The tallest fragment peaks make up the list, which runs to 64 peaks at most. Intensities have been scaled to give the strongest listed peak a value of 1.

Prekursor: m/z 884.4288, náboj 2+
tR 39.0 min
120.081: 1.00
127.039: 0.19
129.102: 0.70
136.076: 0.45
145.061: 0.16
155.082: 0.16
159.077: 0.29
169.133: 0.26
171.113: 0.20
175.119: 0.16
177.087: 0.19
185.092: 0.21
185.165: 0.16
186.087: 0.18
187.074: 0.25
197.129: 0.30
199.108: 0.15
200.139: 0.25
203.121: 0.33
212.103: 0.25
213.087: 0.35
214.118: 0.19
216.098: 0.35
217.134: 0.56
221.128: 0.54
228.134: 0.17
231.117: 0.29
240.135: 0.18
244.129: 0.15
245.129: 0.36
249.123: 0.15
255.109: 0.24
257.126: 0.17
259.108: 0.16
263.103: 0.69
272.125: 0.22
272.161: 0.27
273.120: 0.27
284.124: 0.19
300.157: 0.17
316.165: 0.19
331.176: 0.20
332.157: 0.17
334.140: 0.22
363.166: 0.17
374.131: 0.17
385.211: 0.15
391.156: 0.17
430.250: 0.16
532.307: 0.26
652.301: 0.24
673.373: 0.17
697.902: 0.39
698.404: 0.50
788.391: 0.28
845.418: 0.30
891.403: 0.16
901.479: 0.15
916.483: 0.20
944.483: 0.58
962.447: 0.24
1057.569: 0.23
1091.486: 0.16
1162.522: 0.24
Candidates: {"VGGPFSKDGVIGSQFDAS": "more likely than not"}
Observed mass: 1766.843 Da
Annotated peaks: 120.081 is imm(F) | 129.102 is a2 | 944.483 is b10 | 845.418 is b9 | 159.077 is y2-H2O | 788.391 is b8 | 273.120 is int(GSQ) | 212.103 is int(GGP) | 255.109 is int(GSQ-H2O) | 1057.569 is b11 | 334.140 is int(FDA) | 272.125 is int(DGV) | 916.483 is a10 | 214.118 is b3 | 177.087 is y2 | 673.373 is b7 | 363.166 is int(SQF) | 385.211 is int(DGVI)

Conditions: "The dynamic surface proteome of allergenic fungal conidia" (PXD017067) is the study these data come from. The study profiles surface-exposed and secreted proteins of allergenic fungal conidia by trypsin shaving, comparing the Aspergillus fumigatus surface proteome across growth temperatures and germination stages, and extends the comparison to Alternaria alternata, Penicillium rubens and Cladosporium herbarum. Sample conditions: organism: Alternaria alternata; material: resting conidia. Proteins were digested with trypsin. MS instrument: Q Exactive.